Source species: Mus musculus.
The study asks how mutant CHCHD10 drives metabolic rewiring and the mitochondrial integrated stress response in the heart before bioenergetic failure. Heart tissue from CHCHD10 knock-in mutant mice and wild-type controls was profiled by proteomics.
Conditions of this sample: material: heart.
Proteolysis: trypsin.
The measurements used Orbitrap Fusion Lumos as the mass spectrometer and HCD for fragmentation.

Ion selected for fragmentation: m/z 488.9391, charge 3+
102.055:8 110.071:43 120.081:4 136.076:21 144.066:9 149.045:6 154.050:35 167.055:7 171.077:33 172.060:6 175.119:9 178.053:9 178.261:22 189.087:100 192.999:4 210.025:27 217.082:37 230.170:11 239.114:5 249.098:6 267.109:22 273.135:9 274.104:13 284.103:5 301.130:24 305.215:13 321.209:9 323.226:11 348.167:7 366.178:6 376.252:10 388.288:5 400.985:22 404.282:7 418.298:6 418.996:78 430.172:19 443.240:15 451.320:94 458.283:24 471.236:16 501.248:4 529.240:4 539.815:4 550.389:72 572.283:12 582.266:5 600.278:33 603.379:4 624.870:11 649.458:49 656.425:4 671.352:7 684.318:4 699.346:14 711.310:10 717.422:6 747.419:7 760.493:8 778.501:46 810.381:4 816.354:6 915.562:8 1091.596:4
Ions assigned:
- y1, 451.320
- y2, 550.389
- y3, 649.458
- y4, 778.501
- y5, 915.562
- y5²⁺, 458.283
- y6²⁺, 539.815
- y8²⁺, 624.870
- b2, 217.082
- b3, 274.104
- b7, 816.354
- y4-H2O, 760.493
- a2, 189.087
- int. HE-CO, 239.114
- int. HE-H2O, 249.098
- int. HE, 267.109
- int. YH-CO, 273.135
- int. YH, 301.130
- int. HEV-H2O, 348.167
- int. HEV, 366.178
- int. YHE, 430.172
- int. GLYH, 471.236
- int. YHEV, 529.240
- imm E, 102.055
- imm H, 110.071
- imm Y, 136.076
- cleaved tag, 305.215
Best hit: SEGLYHEVVK(tmtpro)
Confidence in the match: confident, 99%
Modified residues: a TMTpro tag on K10
Chemical formula: C60[13C]7H106N14[15N]2O20
Calculated monoisotopic mass: 1463.7945 Da
Explained intensity: 59%
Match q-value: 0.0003
Organism: Mus musculus
Residues whose order the peaks leave open: S1-E2